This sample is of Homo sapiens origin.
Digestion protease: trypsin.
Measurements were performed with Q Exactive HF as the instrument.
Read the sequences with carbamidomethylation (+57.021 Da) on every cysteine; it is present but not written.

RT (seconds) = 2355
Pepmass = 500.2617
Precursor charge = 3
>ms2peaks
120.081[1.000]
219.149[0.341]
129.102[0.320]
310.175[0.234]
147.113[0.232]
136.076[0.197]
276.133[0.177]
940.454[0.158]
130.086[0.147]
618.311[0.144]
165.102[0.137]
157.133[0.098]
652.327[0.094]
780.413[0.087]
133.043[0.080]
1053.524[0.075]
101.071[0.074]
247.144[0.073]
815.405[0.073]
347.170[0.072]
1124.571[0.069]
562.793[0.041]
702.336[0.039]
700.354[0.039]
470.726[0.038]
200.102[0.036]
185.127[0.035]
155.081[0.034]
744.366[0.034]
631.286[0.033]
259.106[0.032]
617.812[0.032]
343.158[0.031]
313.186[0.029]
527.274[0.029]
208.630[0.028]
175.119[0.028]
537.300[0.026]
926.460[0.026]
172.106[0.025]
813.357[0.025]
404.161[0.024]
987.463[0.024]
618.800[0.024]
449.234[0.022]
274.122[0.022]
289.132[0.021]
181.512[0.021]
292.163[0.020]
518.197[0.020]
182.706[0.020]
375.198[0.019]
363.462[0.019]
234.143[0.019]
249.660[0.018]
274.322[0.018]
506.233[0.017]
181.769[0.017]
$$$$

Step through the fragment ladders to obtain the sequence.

The precursor ion at m/z 500.2617 carries charge 3+, so its neutral mass is 1497.763 Da.

With water plus a proton (19.018) as the starting point, the y ladder from the C-terminus reads:
y1 147.113: +128.095 = K
y2 310.175: +163.062 = Y
y4 537.300: +227.125 = a gap that may be A + R, or L/I + N, or Q + V (this step gives no order)
y5 652.327: +115.027 = D
y6 780.413: +128.086 = K
y7 940.454: +160.041 = C(+57.02)
y8 1053.524: +113.070 = L/I
y9 1124.571: +71.047 = A
From the final y ion to the full peptide (MH+): 374.20 = residues not identified by this step

b series (read from the N-terminus; start 1.007, a proton):
b2 247.144: +246.137 = a gap that may be F + V (this step gives no order)
b3 375.198: +128.054 = Q

Putting the steps together: <gap 246.137>QALCKD<gap 227.125>YK. This is not a full sequence. L stands for leucine or isoleucine, which have the same mass.

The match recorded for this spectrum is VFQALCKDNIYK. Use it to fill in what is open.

VF weighs 246.137, for the gap of 246.137.
NI weighs 227.127, for the gap of 227.125.
Peptide mass: 1497.765 Da (calculated).

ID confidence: very high
Ion assignments: 101.07 imm Q, 120.08 imm F, 129.10 y(1)-H2O, 130.09 y(1)-NH3, 133.04 imm C(cam), 136.08 imm Y, 147.11 y(1), 157.13 internal AL-CO, 172.11 internal QA-CO, 185.13 internal AL, 200.10 internal QA, 219.15 a(2), 247.14 b(2), 274.12 internal LC, 276.13 internal FQ, 289.13 internal CK, 292.16 y(2)-H2O, 310.18 y(2), 313.19 internal QAL, 343.16 internal DNI, 347.17 internal FQA, 375.20 b(3), 404.16 internal CKD, 470.73 y(7)^2, 518.20 internal CKDN, 527.27 y(8)^2, 537.30 y(4), 562.79 y(9)^2, 617.81 y(10)-H2O^2, 618.31 y(10)-NH3^2, 652.33 y(5), 700.35 y(11)^2, 702.34 b(6)-NH3, 780.41 y(6), 940.45 y(7), 1053.52 y(8), 1124.57 y(9)